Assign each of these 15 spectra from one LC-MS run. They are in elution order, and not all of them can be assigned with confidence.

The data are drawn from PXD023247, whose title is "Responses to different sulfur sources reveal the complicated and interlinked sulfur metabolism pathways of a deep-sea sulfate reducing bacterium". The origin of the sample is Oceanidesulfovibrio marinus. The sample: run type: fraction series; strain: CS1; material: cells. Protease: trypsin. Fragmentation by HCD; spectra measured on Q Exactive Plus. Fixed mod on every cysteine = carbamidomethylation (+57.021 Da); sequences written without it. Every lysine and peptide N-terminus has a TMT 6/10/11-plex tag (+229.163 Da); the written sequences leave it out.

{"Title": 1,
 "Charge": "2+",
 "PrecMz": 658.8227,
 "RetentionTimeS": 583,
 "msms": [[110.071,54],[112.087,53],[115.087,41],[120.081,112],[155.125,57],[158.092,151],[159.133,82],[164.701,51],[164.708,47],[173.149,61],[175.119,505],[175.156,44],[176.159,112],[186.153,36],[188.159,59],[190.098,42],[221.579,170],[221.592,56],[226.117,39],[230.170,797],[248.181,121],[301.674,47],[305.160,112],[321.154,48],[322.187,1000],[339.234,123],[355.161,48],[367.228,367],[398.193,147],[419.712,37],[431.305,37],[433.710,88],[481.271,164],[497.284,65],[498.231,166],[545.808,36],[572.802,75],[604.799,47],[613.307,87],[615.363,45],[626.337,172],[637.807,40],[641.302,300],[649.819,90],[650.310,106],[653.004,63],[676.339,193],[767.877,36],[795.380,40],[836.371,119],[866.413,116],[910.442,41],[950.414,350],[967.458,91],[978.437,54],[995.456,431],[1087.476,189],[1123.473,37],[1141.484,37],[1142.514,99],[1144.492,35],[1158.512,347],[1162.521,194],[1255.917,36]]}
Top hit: HNCPGAEFR
Match probability: 0.99
Interpreted peaks: 322.187: y2, 230.170: whole tag, 175.119: y1, 995.456: b7, 367.228: b1, 950.414: y8, 641.302: b3, 676.339: y6, 498.231: b7^2, 481.271: b2, 158.092: y1-NH3, 398.193: b5^2, 339.234: a1, 836.371: y7, 866.413: b6, 305.160: y2-NH3, 120.081: imm F, 650.310: p-NH3^2, 1142.514: b8, 967.458: a7, 649.819: p-H2O^2, 433.710: b6^2, 613.307: a3, 110.071: imm H, 978.437: b7-NH3, 112.087: imm R-NH3, 355.161: int PGAE, 795.380: b5, 226.117: int PGA

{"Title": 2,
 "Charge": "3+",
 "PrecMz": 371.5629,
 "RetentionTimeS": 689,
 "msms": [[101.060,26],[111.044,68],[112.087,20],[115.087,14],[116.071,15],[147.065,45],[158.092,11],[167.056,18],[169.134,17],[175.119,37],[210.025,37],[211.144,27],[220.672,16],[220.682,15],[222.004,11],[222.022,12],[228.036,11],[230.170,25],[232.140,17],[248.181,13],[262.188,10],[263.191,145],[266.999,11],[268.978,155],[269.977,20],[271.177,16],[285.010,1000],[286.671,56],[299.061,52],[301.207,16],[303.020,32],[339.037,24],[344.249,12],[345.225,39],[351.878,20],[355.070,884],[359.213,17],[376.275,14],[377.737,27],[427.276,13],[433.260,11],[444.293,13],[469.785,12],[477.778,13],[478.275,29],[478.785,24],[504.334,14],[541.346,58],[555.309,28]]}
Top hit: EGRPVLGR
Match probability: 0.90
Interpreted peaks: 541.346: y5, 286.671: b3^2, 345.225: y3, 175.119: y1, 555.309: b3-NH3, 377.737: y7^2, 230.170: whole tag, 112.087: imm R-NH3, 232.140: y2, 359.213: b1, 271.177: y5^2, 444.293: y4, 469.785: b7^2, 158.092: y1-NH3

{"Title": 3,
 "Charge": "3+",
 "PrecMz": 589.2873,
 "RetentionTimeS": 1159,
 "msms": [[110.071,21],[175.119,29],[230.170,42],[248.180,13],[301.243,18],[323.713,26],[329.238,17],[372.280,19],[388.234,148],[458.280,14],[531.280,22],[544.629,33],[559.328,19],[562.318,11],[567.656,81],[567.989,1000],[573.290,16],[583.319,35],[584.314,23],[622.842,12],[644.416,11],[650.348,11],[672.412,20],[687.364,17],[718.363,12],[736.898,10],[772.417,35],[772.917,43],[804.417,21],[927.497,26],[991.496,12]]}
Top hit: DLMEHCTGCGK
Match probability: 0.90
Interpreted peaks: 230.170: whole tag, 110.071: imm H, 458.280: b2, 718.363: b4, 650.348: y4

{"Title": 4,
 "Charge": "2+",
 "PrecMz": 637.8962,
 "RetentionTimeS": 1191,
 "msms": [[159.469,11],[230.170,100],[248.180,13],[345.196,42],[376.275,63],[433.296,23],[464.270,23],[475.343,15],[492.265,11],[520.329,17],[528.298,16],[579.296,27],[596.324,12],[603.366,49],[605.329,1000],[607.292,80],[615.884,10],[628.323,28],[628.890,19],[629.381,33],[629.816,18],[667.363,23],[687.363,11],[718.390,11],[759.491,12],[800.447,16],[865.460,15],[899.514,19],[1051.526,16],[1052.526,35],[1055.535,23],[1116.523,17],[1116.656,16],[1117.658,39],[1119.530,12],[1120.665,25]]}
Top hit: GTQGNLVK
Match probability: 0.90
Interpreted peaks: 230.170: whole tag, 376.275: y1, 629.381: p-NH3^2, 899.514: b7, 628.890: p-H2O^2, 800.447: b6, 475.343: y2, 759.491: y5, 687.363: b5

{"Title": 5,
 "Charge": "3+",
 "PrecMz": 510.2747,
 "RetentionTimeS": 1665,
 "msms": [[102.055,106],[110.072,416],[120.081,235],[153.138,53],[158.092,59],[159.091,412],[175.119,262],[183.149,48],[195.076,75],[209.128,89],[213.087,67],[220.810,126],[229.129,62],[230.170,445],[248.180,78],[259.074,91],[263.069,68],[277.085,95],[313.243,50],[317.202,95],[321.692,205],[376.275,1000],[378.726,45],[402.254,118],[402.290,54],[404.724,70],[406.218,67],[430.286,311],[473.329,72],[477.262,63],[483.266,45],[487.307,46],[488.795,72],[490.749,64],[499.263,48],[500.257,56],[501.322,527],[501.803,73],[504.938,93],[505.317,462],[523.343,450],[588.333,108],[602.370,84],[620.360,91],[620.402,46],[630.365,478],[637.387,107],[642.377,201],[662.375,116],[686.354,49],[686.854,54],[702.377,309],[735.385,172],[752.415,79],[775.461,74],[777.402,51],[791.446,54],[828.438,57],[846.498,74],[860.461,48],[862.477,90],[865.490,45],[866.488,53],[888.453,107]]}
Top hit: SLAEM(ox)DNFK
Match probability: 0.99
Interpreted peaks: 376.275: y1, 501.322: b3, 630.365: b4, 523.343: y2, 230.170: whole tag, 430.286: b2, 120.081: imm F, 735.385: y4-NH3, 637.387: y3, 102.055: imm E, 317.202: b1, 620.360: y3-NH3, 602.370: a4, 752.415: y4, 473.329: a3, 402.290: a2, 777.402: b5
Probable co-eluting peptide: TAWNWHEK (3+, m/z 510.61): 402.254: b2, 505.317: y2, 588.333: b3, 642.377: y3, 702.377: b4, 888.453: b5

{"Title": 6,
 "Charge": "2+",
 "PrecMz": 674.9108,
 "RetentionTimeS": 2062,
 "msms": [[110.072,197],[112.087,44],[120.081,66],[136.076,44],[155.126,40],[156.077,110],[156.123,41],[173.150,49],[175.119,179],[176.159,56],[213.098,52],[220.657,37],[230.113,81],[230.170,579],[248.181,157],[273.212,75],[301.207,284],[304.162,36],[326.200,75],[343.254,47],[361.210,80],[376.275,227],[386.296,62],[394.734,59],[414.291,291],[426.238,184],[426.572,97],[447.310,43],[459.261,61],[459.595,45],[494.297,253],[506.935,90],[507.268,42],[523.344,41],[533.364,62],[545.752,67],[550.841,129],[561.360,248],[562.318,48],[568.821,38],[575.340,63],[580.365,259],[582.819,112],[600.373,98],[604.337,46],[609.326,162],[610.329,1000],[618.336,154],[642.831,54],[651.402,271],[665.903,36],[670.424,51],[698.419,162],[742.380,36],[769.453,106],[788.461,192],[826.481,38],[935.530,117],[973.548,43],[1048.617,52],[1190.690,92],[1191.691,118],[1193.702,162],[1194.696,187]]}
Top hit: ALFHAGFK
Match probability: 0.99
Interpreted peaks: 230.170: whole tag, 414.291: b2, 301.207: b1, 651.402: y4, 580.365: y3, 561.360: b3, 376.275: y1, 110.072: imm H, 788.461: y5, 698.419: b4, 935.530: y6, 769.453: b5, 273.212: a1, 120.081: imm F, 386.296: a2, 533.364: a3, 394.734: y5^2, 1048.617: y7, 670.424: a4, 973.548: b7, 523.344: y2, 826.481: b6, 665.903: p-H2O^2

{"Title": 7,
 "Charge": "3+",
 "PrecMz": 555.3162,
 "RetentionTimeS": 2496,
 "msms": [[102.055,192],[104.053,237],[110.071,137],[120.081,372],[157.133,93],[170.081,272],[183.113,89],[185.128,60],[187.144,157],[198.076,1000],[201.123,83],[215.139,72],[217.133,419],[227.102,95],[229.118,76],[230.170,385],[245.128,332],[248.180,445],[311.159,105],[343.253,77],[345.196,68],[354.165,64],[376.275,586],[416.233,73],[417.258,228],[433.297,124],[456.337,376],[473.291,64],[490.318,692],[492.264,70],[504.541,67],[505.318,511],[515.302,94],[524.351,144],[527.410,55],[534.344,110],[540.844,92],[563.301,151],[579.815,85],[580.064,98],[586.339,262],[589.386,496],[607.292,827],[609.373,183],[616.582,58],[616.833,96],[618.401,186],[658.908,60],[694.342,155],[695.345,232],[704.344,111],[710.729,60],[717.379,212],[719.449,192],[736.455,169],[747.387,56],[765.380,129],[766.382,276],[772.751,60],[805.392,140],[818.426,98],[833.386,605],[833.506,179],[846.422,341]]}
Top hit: AVDAMEVTLEK
Match probability: 0.99
Interpreted peaks: 376.275: y1, 505.318: y2, 230.170: whole tag, 846.422: b6, 586.339: b4, 104.053: imm M, 717.379: b5, 719.449: y4, 102.055: imm E, 618.401: y3, 818.426: a6, 515.302: b3

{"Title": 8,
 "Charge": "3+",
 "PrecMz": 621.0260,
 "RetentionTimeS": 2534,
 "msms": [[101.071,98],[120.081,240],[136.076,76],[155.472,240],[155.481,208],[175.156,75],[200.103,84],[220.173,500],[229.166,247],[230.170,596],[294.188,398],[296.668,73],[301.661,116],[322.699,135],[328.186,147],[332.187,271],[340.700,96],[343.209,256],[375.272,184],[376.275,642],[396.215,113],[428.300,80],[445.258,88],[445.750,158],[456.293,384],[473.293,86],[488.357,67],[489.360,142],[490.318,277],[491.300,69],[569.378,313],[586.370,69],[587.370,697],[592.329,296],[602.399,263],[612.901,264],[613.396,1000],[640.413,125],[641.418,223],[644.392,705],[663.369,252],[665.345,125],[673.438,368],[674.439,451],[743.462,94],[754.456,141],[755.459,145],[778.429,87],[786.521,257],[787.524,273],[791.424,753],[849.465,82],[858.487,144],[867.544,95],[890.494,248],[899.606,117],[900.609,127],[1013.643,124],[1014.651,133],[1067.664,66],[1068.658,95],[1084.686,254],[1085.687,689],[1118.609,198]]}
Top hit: SQFAQVLDVGPNK
Match probability: 0.99
Interpreted peaks: 791.424: b5, 644.392: y4, 587.370: y3, 376.275: y1, 230.170: whole tag, 294.188: y3^2, 592.329: b3, 490.318: y2, 663.369: b4, 890.494: b6, 120.081: imm F, 1118.609: b8, 328.186: int VLD, 858.487: y6, 322.699: y4^2, 101.071: imm Q, 743.462: y5, 445.258: b2, 473.293: y2-NH3

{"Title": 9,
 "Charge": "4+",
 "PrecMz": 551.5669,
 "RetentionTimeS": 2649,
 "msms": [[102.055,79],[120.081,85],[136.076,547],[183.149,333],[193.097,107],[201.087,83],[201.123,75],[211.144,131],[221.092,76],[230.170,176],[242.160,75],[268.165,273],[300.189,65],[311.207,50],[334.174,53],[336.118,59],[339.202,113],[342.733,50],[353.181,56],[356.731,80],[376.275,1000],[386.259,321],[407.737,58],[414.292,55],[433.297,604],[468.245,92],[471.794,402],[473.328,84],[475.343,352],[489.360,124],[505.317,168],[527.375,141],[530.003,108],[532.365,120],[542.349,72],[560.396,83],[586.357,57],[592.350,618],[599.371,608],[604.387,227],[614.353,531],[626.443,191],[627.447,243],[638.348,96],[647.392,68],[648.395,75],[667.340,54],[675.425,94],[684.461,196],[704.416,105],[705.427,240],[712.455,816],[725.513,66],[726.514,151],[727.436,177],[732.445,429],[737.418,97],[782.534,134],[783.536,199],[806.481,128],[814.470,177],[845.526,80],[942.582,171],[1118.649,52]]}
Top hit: GVPMISPTATNVTISEK
Match probability: 0.99
Interpreted peaks: 376.275: y1, 592.350: y3, 614.353: b4, 386.259: b2, 705.427: y4, 727.436: b5, 814.470: b6, 230.170: whole tag, 505.317: y2, 806.481: y5, 638.348: y10-NH3^2, 102.055: imm E, 586.357: a4
Probable co-eluting peptide: VVVVVGYGDVGK (3+, m/z 550.34): 433.297: y2, 527.375: b3, 532.365: y3, 626.443: b4, 647.392: y4, 704.416: y5, 725.513: b5, 782.534: b6

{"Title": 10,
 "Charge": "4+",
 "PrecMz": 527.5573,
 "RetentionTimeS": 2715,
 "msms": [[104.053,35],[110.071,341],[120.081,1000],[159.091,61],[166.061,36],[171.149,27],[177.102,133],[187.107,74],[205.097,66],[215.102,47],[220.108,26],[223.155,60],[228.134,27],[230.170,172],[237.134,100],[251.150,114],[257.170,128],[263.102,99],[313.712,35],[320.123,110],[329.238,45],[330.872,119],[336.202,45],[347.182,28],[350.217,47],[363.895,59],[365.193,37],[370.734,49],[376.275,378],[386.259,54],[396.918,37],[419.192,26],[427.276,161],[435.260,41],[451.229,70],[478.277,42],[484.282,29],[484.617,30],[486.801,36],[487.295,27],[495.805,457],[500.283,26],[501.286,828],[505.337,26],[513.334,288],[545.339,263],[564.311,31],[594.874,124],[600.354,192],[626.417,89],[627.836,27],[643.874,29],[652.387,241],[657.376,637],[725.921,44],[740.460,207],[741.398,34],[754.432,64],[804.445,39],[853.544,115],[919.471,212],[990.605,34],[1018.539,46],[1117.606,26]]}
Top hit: VGDVGFDVVHLNLHK
Match probability: 0.99
Interpreted peaks: 120.081: imm F, 501.286: b3, 657.376: b5, 495.805: y6^2, 376.275: y1, 110.071: imm H, 513.334: y2, 545.339: y7^2, 652.387: y9^2, 919.471: b7, 740.460: y4, 600.354: b4, 230.170: whole tag, 427.276: y5^2, 177.102: int GF-CO, 257.170: y2^2, 594.874: y8^2, 330.872: y6^3, 853.544: y5, 251.150: int HL, 320.123: int GFD, 237.134: int VH, 263.102: int FD, 626.417: y3, 187.107: int DV-CO, 451.229: int DVVH, 205.097: int GF, 754.432: y11^2, 223.155: int HL-CO, 363.895: y7^3, 386.259: b2, 370.734: y4^2, 215.102: int DV, 350.217: int VHL, 1018.539: b8, 329.238: b1, 336.202: int VVH, 725.921: y10^2, 478.277: int HLNL, 435.260: y9^3, 804.445: b6, 365.193: int HLN, 396.918: y8^3, 313.712: y3^2, 741.398: b12^2, 990.605: y6, 484.617: y10^3 13C, 643.874: y9-NH3^2, 484.282: y10^3, 627.836: b10^2, 228.134: int LN, 487.295: y6-NH3^2, 419.192: int DVGF, 1117.606: b9

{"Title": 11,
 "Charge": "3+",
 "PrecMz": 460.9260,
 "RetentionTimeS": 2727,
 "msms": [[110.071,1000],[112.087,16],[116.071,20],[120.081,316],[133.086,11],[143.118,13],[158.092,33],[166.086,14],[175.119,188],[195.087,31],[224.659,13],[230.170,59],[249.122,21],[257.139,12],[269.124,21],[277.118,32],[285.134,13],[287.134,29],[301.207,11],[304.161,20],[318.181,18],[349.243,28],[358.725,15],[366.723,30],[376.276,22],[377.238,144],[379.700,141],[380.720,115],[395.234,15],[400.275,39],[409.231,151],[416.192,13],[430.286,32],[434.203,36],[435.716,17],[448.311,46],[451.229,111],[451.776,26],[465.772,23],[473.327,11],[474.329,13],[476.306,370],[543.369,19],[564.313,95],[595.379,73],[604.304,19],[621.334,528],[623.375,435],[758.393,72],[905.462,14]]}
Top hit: FVFHGLFER
Match probability: 0.99
Interpreted peaks: 110.071: imm H, 621.334: y5, 623.375: b3, 476.306: b2, 120.081: imm F, 175.119: y1, 409.231: b5^2, 377.238: b1, 379.700: y6^2, 380.720: b4^2, 451.229: y3, 564.313: y4, 595.379: a3, 758.393: y6, 230.170: whole tag, 448.311: a2, 434.203: y3-NH3, 158.092: y1-NH3, 277.118: int FE, 195.087: int HG, 287.134: y2-NH3, 349.243: a1, 465.772: b6^2, 249.122: int FE-CO, 304.161: y2, 604.304: y5-NH3, 318.181: int GLF, 112.087: imm R-NH3, 905.462: y7, 285.134: int FH, 257.139: int FH-CO

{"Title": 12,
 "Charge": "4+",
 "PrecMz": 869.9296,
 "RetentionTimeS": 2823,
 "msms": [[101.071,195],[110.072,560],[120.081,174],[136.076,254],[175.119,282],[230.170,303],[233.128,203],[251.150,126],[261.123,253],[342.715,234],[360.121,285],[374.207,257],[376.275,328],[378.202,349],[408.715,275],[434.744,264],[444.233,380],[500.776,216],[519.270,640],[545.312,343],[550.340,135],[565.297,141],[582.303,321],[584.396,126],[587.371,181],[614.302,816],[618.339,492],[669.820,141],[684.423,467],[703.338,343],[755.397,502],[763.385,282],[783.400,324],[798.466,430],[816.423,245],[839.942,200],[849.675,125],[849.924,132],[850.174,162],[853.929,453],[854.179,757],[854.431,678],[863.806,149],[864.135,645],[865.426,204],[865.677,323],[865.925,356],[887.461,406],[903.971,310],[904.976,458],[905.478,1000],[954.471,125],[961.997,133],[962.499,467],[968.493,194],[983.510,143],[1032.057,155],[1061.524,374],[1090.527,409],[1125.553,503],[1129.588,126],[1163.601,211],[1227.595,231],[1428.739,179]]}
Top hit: ACAGGGLALEALDHLQEGEQPM(ox)DLHVACLR
Match probability: 0.99
Interpreted peaks: 614.302: y10^2, 854.179: p-CH4SO^4 13C, 854.431: p-CH4SO^4 13C2, 519.270: y4, 110.072: imm H, 1125.553: b20^2, 755.397: y6, 618.339: y5, 853.929: p-CH4SO^4, 887.461: b8, 1061.524: b19^2, 865.925: p-NH3^4 13C, 378.202: y6^2, 703.338: b6, 783.400: b14^2, 865.677: p-NH3^4, 582.303: y10-CH4SO^2, 903.971: b16^2, 230.170: whole tag, 360.121: int PM(ox)D, 175.119: y1, 434.744: y7^2, 816.423: b7, 1227.595: y10, 1163.601: y10-CH4SO, 865.426: p-H2O^4, 839.942: b15^2, 101.071: imm Q, 968.493: b17^2, 1428.739: b13, 983.510: y8, 669.820: y11-NH3^2, 1129.588: b10

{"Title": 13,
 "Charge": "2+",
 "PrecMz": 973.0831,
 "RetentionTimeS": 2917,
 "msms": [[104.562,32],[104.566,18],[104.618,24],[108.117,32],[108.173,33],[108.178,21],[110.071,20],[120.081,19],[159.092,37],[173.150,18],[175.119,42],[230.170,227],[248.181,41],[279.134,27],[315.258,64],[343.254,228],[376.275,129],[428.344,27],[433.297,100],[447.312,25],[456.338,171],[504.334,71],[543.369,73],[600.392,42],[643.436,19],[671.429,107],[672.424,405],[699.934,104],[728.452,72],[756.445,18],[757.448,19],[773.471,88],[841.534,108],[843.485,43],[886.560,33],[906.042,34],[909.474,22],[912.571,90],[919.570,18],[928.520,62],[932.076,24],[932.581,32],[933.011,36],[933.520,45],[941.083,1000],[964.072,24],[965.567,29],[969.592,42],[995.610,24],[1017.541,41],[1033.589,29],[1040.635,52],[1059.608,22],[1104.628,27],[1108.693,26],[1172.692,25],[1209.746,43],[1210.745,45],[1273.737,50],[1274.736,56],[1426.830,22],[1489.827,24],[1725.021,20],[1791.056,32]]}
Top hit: LISGAGLAM(ox)LTPAAGK
Match probability: 0.50
Runners-up: LLSGAGLAM(ox)LTPAAGK [0.50]
These differ only by I and L, which have the same mass.
Interpreted peaks for the leading candidate: 941.083: p-CH4SO^2, 672.424: y5, 343.254: b1, 230.170: whole tag, 456.338: b2, 376.275: y1, 841.534: b7, 671.429: b5, 433.297: y2, 912.571: b8, 773.471: y6, 543.369: b3, 728.452: b6, 504.334: y3, 315.258: a1, 1274.736: y11, 1040.635: y9-CH4SO, 1273.737: b11, 1210.745: b11-CH4SO 13C, 1209.746: b11-CH4SO, 600.392: b4, 969.592: y8-CH4SO, 886.560: y7, 1033.589: y8, 1104.628: y9, 428.344: a2, 1108.693: b10-CH4SO, 1172.692: b10, 995.610: b9-CH4SO, 1489.827: y14, 964.072: p-H2O^2, 1059.608: b9, 643.436: a5, 756.445: y6-NH3

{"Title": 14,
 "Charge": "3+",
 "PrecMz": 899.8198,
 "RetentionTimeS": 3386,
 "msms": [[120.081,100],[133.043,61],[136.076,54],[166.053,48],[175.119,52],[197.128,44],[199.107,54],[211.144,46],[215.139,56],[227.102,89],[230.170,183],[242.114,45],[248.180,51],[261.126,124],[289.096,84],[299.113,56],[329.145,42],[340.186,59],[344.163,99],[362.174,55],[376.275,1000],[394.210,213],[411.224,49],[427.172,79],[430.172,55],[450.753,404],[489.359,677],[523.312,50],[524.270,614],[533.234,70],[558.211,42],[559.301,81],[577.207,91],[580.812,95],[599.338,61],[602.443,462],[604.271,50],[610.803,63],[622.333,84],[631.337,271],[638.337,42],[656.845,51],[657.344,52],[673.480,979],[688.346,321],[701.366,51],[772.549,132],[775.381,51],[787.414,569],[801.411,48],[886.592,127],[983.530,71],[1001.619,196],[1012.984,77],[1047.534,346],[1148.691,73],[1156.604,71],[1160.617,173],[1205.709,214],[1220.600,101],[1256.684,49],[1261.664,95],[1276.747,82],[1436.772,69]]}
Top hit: NSGAEVLM(ox)ITCAGFDNVALLK
Match probability: 0.99
Interpreted peaks: 376.275: y1, 673.480: y4, 489.359: y2, 787.414: b6, 602.443: y3, 1047.534: b8, 688.346: b5, 1205.709: y9, 1001.619: y7, 230.170: whole tag, 1160.617: b9, 772.549: y5, 886.592: y6, 261.126: int LM(ox), 120.081: imm F, 344.163: int M(ox)IT-H2O, 1261.664: b10, 289.096: int CAG, 1276.747: y10, 559.301: b4, 1148.691: y8, 983.530: b8-CH4SO, 1436.772: y11, 133.043: imm C(cam), 215.139: int IT, 362.174: int M(ox)IT, 197.128: int IT-H2O, 329.145: int DNV

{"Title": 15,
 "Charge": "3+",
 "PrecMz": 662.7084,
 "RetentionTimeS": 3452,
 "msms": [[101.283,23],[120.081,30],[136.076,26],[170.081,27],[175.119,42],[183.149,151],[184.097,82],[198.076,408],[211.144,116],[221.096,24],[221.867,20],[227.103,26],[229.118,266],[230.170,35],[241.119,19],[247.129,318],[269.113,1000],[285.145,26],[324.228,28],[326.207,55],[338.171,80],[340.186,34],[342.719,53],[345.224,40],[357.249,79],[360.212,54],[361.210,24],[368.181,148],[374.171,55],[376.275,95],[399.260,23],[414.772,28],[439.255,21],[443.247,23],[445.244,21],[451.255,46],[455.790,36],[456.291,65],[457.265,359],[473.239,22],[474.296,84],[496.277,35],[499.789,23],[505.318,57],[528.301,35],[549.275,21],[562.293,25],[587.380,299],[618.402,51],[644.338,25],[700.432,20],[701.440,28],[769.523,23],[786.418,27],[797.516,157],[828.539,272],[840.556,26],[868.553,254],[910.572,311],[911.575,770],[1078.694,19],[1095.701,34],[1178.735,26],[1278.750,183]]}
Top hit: DVVQDVLAELLTSAQR
Match probability: 0.60
Interpreted peaks: 175.119: y1, 230.170: whole tag, 786.418: b5, 562.293: y5